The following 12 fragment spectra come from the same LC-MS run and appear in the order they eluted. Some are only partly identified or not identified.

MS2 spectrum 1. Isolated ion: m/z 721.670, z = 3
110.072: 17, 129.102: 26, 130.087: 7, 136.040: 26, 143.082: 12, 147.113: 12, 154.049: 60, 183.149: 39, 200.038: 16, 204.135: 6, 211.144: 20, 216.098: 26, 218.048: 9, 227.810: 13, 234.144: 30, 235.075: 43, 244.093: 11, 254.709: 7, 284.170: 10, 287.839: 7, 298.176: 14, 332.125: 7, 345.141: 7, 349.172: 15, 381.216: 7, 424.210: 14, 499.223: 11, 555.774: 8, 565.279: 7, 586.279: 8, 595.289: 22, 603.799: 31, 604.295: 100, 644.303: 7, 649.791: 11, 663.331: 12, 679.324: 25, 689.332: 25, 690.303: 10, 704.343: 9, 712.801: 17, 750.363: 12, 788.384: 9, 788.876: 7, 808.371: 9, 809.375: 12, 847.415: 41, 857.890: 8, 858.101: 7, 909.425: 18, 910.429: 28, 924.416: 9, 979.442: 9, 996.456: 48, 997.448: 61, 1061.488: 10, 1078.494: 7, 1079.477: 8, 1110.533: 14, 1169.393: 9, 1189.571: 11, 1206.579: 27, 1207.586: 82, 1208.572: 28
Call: TNENKGQGKDDQPSSGAVDSK isolated at M+1
How sure: 99%
Matched peaks: y1-18 129.102, y1-17 130.087, y1 147.113, b2 216.098, y2 234.144, b3 345.141, y3 349.172, y9^2+ 424.210, b6 644.303, b12-17^2+ 649.791, y7 663.331, y8 750.363, y9 847.415, b17^2+ 857.890

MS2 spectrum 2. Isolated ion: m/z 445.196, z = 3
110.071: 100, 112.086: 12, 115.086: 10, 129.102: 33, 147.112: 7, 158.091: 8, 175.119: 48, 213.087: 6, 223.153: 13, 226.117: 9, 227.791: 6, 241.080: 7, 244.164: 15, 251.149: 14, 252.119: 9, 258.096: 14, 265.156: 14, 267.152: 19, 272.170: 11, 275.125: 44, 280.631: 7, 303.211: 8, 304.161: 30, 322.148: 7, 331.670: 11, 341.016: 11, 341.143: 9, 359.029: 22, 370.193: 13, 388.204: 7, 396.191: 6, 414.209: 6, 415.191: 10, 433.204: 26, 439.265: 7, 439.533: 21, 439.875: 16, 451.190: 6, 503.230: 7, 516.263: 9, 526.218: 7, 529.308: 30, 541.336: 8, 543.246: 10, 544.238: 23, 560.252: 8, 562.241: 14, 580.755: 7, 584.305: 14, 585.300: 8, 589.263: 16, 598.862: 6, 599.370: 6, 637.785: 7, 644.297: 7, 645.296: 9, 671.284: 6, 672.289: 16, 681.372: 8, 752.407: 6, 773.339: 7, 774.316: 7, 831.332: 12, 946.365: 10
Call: HHLDGE[Dehydrated]TEEER
How sure: 40%
Close rivals: HHLDGET[Dehydrated]EEER (35%); HHLDGETE[Dehydrated]EER (10%)
Matched peaks under the best match: immonium H 110.071, immonium R-17 112.086, y1-17 158.091, y1 175.119, internal-E[Dehydrated]T 213.087, internal-HL-28 223.153, internal-HL 251.149, b4^2+ 252.119, b2 275.125, b5^2+ 280.631, y2 304.161, b3-18 370.193, b3 388.204, y3-18 415.191, y3 433.204, b8^2+ 451.190, b4 503.230, y4-18 544.238, b5 560.252, y4 562.241, b6 671.284, y6 774.316, y7 831.332, y8 946.365

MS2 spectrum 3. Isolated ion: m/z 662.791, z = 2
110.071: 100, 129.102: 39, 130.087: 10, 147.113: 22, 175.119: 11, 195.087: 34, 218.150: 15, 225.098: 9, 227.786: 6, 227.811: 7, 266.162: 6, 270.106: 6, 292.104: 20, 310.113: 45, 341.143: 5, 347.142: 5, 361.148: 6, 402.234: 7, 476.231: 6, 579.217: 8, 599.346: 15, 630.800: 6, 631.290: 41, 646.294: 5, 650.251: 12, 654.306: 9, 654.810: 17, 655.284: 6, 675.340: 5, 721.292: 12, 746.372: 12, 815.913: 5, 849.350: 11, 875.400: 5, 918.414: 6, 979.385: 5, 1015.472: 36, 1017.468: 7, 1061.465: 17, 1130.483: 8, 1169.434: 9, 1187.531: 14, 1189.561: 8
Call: HGDPGDAAQQ[Deamidated]EAK
How sure: 95%
Matched peaks: immonium H 110.071, y1-18 129.102, y1-17 130.087, y1 147.113, b2 195.087, y2 218.150, b3-18 292.104, b3 310.113, internal-PGDA 341.143, b8^2+ 361.148, y4 476.231, b6 579.217, b7 650.251, y6 675.340, b8 721.292, y7 746.372, b9 849.350, y9 918.414, y10 1015.472, y11 1130.483, y12 1187.531

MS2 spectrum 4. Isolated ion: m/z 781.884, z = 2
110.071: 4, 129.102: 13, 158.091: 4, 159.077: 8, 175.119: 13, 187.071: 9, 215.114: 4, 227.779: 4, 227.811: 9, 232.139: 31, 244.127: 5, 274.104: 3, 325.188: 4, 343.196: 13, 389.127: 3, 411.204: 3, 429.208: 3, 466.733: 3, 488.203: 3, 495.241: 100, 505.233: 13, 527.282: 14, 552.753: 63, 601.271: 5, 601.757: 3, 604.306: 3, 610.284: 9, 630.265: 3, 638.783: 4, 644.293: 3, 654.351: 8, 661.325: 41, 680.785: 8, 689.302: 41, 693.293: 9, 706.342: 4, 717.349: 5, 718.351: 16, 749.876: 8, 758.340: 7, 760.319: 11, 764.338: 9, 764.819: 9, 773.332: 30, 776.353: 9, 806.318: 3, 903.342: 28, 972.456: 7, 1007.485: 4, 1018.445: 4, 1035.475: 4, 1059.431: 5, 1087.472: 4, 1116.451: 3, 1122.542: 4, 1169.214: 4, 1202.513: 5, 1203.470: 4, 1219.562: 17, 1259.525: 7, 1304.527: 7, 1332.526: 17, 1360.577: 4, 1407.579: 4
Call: KDVPDSQQHPGPEK isolated at M+1
How sure: 60%
Close rivals: other (40%)
Matched peaks: immonium H 110.071, y1-18 129.102, b2 244.127, b3-18 325.188, b3 343.196, y9-18^2+ 495.241, y5 527.282, y10-18^2+ 552.753, y11^2+ 610.284, internal-PDSQQH 693.293, y9 1007.485, b9-17 1018.445, b9 1035.475, y11 1219.562

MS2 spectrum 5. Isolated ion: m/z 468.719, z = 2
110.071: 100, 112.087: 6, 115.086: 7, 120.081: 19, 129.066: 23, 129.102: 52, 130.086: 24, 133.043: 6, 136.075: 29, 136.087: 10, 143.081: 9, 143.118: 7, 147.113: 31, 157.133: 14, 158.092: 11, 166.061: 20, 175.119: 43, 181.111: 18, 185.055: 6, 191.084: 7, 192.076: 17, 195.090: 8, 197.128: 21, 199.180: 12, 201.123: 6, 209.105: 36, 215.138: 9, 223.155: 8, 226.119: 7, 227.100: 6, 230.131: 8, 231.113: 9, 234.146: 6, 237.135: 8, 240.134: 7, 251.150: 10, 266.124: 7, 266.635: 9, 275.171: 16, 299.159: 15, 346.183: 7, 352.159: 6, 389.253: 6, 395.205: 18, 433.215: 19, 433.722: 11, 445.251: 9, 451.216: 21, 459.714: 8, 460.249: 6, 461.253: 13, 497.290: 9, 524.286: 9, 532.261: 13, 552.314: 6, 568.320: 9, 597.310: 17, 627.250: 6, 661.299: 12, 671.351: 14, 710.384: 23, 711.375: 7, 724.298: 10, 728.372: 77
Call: QFEHGYR
How sure: 60%
Close rivals: other (40%)
Matched peaks: immonium H 110.071, immonium R-17 112.087, immonium F 120.081, immonium Y 136.075, y1-17 158.092, y1 175.119, y4^2+ 266.635, y3 395.205, prec-18^2+ 459.714, y4 532.261, y5 661.299

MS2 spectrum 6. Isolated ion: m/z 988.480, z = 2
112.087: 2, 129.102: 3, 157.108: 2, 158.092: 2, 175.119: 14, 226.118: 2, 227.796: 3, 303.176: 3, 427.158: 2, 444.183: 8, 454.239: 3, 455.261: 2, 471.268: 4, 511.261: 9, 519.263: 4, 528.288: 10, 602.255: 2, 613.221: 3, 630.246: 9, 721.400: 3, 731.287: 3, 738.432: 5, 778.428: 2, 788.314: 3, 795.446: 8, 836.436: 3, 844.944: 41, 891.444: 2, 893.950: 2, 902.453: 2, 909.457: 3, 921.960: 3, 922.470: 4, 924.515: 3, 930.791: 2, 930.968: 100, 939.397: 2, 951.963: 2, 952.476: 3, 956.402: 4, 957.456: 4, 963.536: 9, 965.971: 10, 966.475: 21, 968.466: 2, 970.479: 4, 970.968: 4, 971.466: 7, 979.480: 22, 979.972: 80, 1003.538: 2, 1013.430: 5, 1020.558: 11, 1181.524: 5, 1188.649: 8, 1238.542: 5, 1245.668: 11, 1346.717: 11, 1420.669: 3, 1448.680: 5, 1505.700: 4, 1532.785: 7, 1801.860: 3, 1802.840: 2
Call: N[Deamidated]GDRGETGPAGPAGPIGPAGAR
How sure: 99%
Matched peaks: immonium R-17 112.087, y1-18 157.108, y1-17 158.092, y1 175.119, internal-GPA 226.118, y3 303.176, b4-17 427.158, b4 444.183, y5-17 454.239, y5 471.268, y6-17 511.261, y6 528.288, a6 602.255, b6-17 613.221, b6 630.246, y8-17 721.400, b7 731.287, y8 738.432, y9-17 778.428, b8 788.314, y9 795.446, y19-17^2+ 836.436, y19^2+ 844.944, y20-17^2+ 893.950, y20^2+ 902.453, y21-18^2+ 921.960, y21^2+ 930.968, b10 956.402, y11 963.536, prec-18^2+ 979.480, prec-17^2+ 979.972, y12-17 1003.538, b11 1013.430, y12 1020.558, b13 1181.524, y14 1188.649, b14 1238.542, y15 1245.668, y16 1346.717, b16 1448.680, b17 1505.700, y18 1532.785, b21 1801.860

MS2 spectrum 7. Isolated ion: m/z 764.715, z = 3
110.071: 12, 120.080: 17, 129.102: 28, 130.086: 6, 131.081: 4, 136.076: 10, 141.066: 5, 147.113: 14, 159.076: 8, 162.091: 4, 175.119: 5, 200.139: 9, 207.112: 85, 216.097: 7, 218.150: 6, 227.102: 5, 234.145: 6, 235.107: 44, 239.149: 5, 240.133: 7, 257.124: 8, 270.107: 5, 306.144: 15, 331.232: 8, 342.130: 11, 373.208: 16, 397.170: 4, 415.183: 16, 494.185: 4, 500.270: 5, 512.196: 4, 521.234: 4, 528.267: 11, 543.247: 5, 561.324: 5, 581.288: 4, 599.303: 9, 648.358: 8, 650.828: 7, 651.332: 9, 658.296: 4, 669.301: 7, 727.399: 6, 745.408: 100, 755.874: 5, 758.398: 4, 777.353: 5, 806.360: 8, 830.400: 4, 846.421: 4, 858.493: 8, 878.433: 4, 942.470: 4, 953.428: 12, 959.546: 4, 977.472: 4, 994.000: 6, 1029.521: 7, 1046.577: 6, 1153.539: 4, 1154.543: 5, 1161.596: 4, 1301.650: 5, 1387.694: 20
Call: SFASQQQKPEDSTIPSTELAK
How sure: 99%
Matched peaks: immonium F 120.080, y1-18 129.102, y1-17 130.086, internal-AS-28 131.081, internal-AS-18 141.066, y1 147.113, internal-AS 159.076, y2-18 200.139, a2 207.112, internal-SQ 216.097, y2 218.150, internal-PE 227.102, b2 235.107, internal-QQ 257.124, b3 306.144, y3 331.232, internal-PED 342.130, y7^2+ 373.208, internal-PSTE 415.183, b5 521.234, internal-PSTEL 528.267, y5 561.324, internal-PSTELA 599.303, y6 648.358, b12-18^2+ 658.296, y7-18 727.399, y7 745.408, y14^2+ 758.398, b7 777.353, y8 858.493, y9 959.546, y18^2+ 994.000, y19^2+ 1029.521, y10 1046.577, y11 1161.596, y13 1387.694

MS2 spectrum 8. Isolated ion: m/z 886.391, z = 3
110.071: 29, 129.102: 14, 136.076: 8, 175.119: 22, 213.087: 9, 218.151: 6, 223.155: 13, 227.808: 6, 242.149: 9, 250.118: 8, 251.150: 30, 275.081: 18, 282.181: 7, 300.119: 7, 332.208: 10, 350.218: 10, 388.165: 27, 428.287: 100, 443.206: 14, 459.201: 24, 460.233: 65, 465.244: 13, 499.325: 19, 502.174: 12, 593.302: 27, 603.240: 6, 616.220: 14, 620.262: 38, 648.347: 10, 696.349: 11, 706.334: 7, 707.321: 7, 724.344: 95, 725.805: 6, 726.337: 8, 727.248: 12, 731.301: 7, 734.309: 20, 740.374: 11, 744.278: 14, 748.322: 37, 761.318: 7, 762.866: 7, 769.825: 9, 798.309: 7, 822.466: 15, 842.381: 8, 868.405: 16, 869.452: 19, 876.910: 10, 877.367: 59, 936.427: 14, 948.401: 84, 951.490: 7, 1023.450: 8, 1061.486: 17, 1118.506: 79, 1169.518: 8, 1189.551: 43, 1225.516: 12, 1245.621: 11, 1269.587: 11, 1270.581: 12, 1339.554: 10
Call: HLVDQMPDSSDNQAGLAEQC[Carbamidomethyl]PGMR isolated at M+1
How sure: 99%
Matched peaks: immonium H 110.071, y1 175.119, internal-PD 213.087, a2 223.155, internal-AGL 242.149, b2 251.150, internal-PDS 300.119, b3-18 332.208, b3 350.218, y4-17 443.206, y4 460.233, b4 465.244, internal-PDSSD 502.174, b5 593.302, y5-17 603.240, internal-PDSSDN 616.220, y5 620.262, a6 696.349, b6-18 706.334, b6-17 707.321, b6 724.344, b13-17^2+ 725.805, y6-17 731.301, b13^2+ 734.309, y6 748.322, b14-17^2+ 761.318, b14^2+ 769.825, y7 877.367, b8 936.427, y8 948.401, b9 1023.450, y9 1061.486, y10 1118.506, y11 1189.551, b11 1225.516, b12 1339.554

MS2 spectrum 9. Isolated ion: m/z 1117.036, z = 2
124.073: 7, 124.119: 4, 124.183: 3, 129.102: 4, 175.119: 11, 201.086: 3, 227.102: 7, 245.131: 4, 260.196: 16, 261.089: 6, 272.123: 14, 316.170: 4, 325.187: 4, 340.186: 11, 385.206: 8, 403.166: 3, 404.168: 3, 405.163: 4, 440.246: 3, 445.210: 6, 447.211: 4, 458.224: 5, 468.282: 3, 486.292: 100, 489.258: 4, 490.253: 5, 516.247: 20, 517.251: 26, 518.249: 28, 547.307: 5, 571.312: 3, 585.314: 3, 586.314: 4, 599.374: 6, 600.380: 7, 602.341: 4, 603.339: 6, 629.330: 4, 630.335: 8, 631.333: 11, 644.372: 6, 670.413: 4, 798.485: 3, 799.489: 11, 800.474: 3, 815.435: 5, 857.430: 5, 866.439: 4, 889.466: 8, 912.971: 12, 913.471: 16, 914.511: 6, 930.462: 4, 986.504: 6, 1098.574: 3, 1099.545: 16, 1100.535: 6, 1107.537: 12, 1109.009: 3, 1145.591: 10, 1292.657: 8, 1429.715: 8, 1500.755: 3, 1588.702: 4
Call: MEFPLNAHFSKDEVQNAVR isolated at M+1
How sure: 75%
Close rivals: MEFPLN[Deamidated]AHFSKDEVQNAVR (15%)
Matched peaks under the best match: y1 175.119, b2 261.089, y7 815.435, y16^2+ 912.971, y16^2+ isotope 913.471, y8 930.462, y17^2+ 986.504, prec-18^2+ 1107.537, y10 1145.591, y11 1292.657, y12 1429.715, y13 1500.755

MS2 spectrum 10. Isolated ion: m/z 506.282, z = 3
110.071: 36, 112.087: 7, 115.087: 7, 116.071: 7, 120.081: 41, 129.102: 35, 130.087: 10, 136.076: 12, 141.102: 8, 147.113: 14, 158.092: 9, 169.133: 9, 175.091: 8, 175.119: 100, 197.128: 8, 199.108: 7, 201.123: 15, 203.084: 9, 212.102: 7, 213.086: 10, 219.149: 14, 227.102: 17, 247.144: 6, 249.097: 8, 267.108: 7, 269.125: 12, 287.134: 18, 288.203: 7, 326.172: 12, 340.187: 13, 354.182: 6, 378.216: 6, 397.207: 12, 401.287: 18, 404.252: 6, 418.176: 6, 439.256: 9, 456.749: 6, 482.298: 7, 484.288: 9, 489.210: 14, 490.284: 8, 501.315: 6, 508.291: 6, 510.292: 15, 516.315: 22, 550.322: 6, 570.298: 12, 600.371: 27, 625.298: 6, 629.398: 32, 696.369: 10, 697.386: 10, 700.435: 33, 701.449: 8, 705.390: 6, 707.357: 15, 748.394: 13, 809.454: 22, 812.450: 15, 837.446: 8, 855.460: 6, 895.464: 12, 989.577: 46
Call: PPELLFIHGGHTAK
How sure: 75%
Close rivals: other (25%)
Matched peaks: immonium H 110.071, immonium F 120.081, y1-18 129.102, y1-17 130.087, y1 147.113, y2-17 201.123, y7^2+ 354.182, b5 550.322, y6 570.298, b6 697.386, y7 707.357

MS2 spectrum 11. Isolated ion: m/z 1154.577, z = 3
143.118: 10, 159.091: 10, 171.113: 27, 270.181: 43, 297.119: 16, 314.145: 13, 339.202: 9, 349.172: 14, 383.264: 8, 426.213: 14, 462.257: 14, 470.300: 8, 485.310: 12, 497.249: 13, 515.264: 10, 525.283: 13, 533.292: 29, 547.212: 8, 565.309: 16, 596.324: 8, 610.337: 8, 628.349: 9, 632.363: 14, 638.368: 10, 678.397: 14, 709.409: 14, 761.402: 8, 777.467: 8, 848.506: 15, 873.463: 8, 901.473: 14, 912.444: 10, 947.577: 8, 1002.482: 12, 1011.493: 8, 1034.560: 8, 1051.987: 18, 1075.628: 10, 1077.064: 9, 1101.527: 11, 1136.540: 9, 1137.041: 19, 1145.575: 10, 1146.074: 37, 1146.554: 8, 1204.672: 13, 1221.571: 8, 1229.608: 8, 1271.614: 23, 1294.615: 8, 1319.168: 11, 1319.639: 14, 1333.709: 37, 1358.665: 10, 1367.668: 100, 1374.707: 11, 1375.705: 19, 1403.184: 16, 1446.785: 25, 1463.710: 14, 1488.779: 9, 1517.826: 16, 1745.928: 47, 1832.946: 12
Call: AVVLSWAPPVGLSC[Carbamidomethyl]GPHGGLSFPYSYEVALSDK isolated at M+1
How sure: 90%
Matched peaks: a2 143.118, immonium W 159.091, b2 171.113, b3 270.181, y3 349.172, b4 383.264, y4 462.257, b5 470.300, y9-18^2+ 497.249, y5 533.292, y6 632.363, b6-18 638.368, b7-18 709.409, y7 761.402, y9 1011.493, y11 1271.614, y26-18^2+ 1358.665, y26^2+ 1367.668, y27^2+ 1403.184

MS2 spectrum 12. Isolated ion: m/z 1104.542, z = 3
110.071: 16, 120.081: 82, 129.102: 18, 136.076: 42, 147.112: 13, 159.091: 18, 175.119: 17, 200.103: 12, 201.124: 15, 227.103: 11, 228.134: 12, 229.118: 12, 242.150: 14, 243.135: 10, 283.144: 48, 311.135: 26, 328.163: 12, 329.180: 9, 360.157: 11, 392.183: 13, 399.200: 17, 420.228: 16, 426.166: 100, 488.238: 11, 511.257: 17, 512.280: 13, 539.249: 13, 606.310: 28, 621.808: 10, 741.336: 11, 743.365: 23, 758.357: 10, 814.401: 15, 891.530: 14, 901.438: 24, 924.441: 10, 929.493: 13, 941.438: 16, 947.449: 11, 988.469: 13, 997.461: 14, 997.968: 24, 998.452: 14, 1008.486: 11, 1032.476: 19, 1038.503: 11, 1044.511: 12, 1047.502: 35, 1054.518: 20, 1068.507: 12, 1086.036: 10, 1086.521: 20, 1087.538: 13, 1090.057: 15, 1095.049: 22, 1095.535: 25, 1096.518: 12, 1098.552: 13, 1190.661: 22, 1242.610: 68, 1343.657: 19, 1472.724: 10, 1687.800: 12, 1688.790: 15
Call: FYDLMAQQAILSLQSEQTPLMSAHWC[Carbamidomethyl]LK isolated at M+2
How sure: 98%
Matched peaks: immonium H 110.071, immonium F 120.081, y1-18 129.102, immonium Y 136.076, y1 147.112, immonium W 159.091, internal-AQ 200.103, internal-LS 201.124, internal-DL 229.118, internal-LQ 242.150, a2 283.144, b2 311.135, internal-AQQ 328.163, internal-SLQ 329.180, internal-DLM 360.157, internal-YDL 392.183, internal-AQQA 399.200, y3 420.228, b3 426.166, a4 511.257, b4 539.249, y4 606.310, y10^2+ 621.808, b6 741.336, y5 743.365, y6 814.401, y7 901.438, y17^2+ 1008.486, y8 1032.476, y10 1242.610, y11 1343.657, y14 1687.800, y14 isotope 1688.790

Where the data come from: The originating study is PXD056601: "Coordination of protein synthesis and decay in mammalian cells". Organism(s): Mus musculus. The study asks how changes in global protein synthesis rates alter protein degradation and dilution rates in mammalian cells. It combines live-cell imaging and modelling with label-free proteomics of mouse fibroblasts (NIH/3T3) and mouse embryonic stem cells (CGR8) treated with cycloheximide or DMSO vehicle. Digestion of the proteins employed trypsin. Note that the data were acquired on Orbitrap Exploris 480 with HCD fragmentation.